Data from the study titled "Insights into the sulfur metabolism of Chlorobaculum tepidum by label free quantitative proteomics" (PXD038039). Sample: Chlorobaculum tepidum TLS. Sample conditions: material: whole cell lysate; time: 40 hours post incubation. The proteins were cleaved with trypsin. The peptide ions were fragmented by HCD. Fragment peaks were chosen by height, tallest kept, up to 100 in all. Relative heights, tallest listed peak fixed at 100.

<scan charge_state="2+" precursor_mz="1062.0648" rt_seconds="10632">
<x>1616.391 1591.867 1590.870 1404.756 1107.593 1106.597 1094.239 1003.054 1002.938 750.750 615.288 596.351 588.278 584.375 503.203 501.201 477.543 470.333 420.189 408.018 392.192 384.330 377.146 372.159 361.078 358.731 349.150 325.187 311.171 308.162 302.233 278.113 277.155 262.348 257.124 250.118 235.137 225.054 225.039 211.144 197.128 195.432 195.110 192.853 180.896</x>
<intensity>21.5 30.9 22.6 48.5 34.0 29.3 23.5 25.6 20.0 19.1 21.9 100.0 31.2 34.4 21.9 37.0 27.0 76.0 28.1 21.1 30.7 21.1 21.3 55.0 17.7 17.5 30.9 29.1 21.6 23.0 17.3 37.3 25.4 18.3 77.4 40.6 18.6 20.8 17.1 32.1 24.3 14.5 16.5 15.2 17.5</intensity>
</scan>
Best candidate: AANYLSVGQIYLMDNPLLK, probability 0.90
Mods: none
Chemical formula: C97H155N23O28S
Precursor error: +0.8 ppm
Bonds covered: 7 of 18
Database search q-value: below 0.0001
Protein match: Probable phosphoketolase (CT1524, Q8KCA0)
Species: Chlorobaculum tepidum
Order taken from the database: A1-N3, S6-V7, G8-I10, Y11-D14, P16-K19
Annotation:
257.124,b3
325.187,int(NPL)
349.150,int(ANY)
392.192,a4
420.189,b4
470.333,y4
584.375,y5
1106.597,y9
1107.593,y9 13C
1404.756,y12
1590.870,y14
1591.867,y14 13C